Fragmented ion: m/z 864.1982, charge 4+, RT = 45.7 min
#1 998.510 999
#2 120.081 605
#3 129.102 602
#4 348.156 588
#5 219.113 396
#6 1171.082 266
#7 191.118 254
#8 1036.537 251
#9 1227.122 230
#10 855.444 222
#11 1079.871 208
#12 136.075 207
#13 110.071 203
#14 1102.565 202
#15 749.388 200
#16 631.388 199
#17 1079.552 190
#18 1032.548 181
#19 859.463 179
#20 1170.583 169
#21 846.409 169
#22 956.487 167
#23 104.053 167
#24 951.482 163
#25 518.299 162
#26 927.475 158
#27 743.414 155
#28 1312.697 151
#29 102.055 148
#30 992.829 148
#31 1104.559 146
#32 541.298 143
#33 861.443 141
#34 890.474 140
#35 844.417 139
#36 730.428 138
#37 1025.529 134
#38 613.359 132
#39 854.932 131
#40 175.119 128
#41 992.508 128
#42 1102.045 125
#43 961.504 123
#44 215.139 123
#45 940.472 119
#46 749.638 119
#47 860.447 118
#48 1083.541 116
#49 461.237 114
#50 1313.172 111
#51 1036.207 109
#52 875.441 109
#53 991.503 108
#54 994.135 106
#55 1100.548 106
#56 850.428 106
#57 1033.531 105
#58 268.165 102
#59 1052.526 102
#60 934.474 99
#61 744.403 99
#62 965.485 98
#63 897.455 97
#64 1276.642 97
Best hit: FAELPSSVAVLHSLLSDGERFDEWHAIRSGK
Certainty: 0.90
Alternative assignments: none
Modified residues: none
Theoretical neutral mass: 3452.7477 Da
Mass error: +4.6 ppm
Share of listed intensity explained: 48%
Bond coverage: 10 of 30
Stretches of unproven order: F1-A2, P5-A9, S13-D17, G18-H25, I27-K31
Peak annotations: Imm-E = 102.055 | Imm-H = 110.071 | Imm-F = 120.081 | y1-18 = 129.102 | a2 = 191.118 | b2 = 219.113 | b3 = 348.156 | b4 = 461.237 | internal PSSVAV = 541.298 | y6 = 631.388 | y14^2 = 844.417 | b26^3 = 965.485 | y27^3 = 998.510 | y28^3 = 1036.207 | y28^3+i = 1036.537 | y19^2 = 1102.045 | y20^2 = 1170.583 | y20^2+i = 1171.082 | y21^2 = 1227.122 | y22^2 = 1276.642

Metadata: Sample: Akkermansia muciniphila ATCC BAA-835. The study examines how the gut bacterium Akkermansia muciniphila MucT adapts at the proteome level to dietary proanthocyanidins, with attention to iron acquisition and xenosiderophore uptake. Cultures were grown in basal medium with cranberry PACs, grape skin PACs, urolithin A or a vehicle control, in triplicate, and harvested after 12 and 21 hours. The sample: strain: MucT (ATCC BAA-835); material: cells; medium: basal medium; treatment: vehicle control; time: 21 h. The proteins were cleaved with trypsin. MS2 spectra: HCD, acquired on Orbitrap Exploris 480.